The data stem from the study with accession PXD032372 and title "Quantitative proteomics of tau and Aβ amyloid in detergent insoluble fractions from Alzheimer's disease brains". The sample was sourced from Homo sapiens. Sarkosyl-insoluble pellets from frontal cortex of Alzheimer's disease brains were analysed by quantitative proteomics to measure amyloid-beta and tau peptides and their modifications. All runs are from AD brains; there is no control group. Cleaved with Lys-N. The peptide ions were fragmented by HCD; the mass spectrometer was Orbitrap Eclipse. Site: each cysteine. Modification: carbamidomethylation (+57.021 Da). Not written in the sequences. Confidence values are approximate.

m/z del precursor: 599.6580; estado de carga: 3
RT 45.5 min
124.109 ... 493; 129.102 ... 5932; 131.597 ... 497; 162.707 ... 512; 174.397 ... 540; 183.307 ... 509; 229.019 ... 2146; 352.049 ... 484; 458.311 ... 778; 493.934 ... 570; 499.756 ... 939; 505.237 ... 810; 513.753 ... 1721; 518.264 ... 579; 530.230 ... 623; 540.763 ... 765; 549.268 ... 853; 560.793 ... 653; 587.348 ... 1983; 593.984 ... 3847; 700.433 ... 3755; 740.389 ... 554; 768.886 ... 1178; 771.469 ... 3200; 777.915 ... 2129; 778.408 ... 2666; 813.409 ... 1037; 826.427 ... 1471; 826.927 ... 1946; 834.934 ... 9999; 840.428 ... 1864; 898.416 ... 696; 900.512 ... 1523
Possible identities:
1. KNSRPEANEALERGLL (90%)
Mods: none | Calculated monoisotopic mass: 1795.9541 Da | Intensity explained: 59% | Bond coverage: 7 of 15 | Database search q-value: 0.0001 | Order not fixed by the main ion series: S3-N8, R13-L16
Annotated peaks:
m/z 458.311: y4
m/z 505.237: b9-NH3^2
m/z 513.753: b9^2
m/z 549.268: b10^2
m/z 587.348: y5
m/z 593.984: prec-NH3^3
m/z 700.433: y6
m/z 771.469: y7
m/z 777.915: y14^2
m/z 826.427: y15-NH3^2
m/z 826.927: y15-NH3^2 M+1
m/z 834.934: y15^2
m/z 900.512: y8